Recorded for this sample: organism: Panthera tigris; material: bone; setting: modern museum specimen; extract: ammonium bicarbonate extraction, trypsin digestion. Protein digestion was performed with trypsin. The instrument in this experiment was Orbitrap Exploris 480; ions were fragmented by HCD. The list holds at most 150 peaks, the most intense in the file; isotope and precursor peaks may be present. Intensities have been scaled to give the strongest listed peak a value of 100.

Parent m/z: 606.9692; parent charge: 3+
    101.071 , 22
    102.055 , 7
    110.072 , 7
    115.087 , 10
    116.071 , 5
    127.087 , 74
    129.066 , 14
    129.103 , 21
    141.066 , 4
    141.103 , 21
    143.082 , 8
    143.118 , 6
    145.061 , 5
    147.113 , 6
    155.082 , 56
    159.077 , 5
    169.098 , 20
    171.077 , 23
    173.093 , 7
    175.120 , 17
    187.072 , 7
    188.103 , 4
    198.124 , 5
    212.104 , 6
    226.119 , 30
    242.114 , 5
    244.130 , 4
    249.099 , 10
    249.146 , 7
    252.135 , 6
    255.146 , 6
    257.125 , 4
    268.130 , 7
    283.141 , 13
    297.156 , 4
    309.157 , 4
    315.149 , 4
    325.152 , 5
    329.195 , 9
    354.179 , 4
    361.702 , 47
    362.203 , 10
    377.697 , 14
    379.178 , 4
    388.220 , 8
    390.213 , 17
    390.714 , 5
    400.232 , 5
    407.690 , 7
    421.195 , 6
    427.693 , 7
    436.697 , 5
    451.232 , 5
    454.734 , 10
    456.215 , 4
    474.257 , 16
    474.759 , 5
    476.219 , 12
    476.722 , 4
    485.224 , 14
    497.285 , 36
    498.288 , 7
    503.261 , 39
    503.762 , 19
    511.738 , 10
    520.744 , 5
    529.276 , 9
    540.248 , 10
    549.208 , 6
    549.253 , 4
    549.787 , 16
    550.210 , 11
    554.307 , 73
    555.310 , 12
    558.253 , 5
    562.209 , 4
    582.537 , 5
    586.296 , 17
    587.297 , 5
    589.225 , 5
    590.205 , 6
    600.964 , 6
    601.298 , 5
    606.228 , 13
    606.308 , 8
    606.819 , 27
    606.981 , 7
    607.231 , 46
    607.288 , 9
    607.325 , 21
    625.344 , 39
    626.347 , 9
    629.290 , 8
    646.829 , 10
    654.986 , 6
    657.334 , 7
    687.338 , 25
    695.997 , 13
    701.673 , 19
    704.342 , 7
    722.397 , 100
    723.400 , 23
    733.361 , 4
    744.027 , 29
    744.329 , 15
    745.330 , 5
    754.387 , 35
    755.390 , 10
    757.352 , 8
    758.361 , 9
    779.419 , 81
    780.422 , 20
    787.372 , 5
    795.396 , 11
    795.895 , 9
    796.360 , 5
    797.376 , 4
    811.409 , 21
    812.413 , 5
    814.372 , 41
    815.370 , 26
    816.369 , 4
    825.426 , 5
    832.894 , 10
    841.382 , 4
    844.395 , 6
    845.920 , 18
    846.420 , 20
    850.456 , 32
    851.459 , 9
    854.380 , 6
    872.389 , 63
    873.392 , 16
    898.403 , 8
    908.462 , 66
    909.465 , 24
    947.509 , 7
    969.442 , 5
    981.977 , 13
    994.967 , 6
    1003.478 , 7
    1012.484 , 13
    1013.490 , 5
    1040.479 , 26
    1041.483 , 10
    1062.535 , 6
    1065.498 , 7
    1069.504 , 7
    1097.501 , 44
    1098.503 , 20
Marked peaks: 175.120 is y1 +R, 329.195 is y3 +GP, 400.232 is y4 +A, 497.285 is y5 +P, 249.146 is y5^2+, 554.307 is y6 +G, 625.344 is y7 +A, 722.397 is y8 +P, 361.702 is y8^2+, 779.419 is y9 +G, 390.213 is y9^2+, 850.456 is y10 +A, 947.509 is y11 +P, 474.257 is y11^2+, 795.396 is y18^2+, 845.920 is y19^2+ +T, 129.066 is b2 +GA, 744.329 is b8, 872.389 is b10 +AG, 436.697 is b10^2+, 969.442 is b11 +P, 485.224 is b11^2+, 1040.479 is b12 +A, 520.744 is b12^2+, 1097.501 is b13 +G, 549.253 is b13^2+, 255.146 is y2-17, 212.104 is b3-18, 854.380 is b10-18, 427.693 is b10-18^2+, 476.219 is b11-18^2+, 511.738 is b12-18^2+, 814.372 is b20-17^2+, 101.071 is a2, 844.395 is a10, 1012.484 is a12, 1069.504 is a13, 600.964 is p-18^3+, 127.087 is internal-GP-28, 141.066 is internal-TG-18, 141.103 is internal-PA-28, 155.082 is internal-GP, 159.077 is internal-TG, 169.098 is internal-PA, 173.093 is internal-AT, 187.072 is internal-GE, 226.119 is internal-AGP, 283.141 is internal-GPAG, 297.156 is internal-AGPA, 451.232 is internal-PAGPAG, 102.055 is imm E, 362.203 is y8^2+ isotope, 390.714 is y9^2+ isotope, 474.759 is y11^2+ isotope, 476.722 is b11-18^2+ isotope, 498.288 is y5 isotope, 555.310 is y6 isotope, 601.298 is p-18^3+ isotope, 626.347 is y7 isotope, 723.400 is y8 isotope, 745.330 is b8 isotope, 780.422 is y9 isotope, 795.895 is y18^2+ isotope, 846.420 is y19^2+ isotope, 851.459 is y10 isotope, 873.392 is b10 isotope, 1013.490 is a12 isotope, 1041.483 is b12 isotope, 1098.503 is b13 isotope
Best candidate: GATGDRGEAGPAGPAGPAGPR [99%]
Modified residues: none; Formula: C74H119N27O27; Share of listed intensity explained: 59%; Bond coverage: 13 of 20; Observed mass: 1817.886 Da; Peptide ends: one end was not made by the enzyme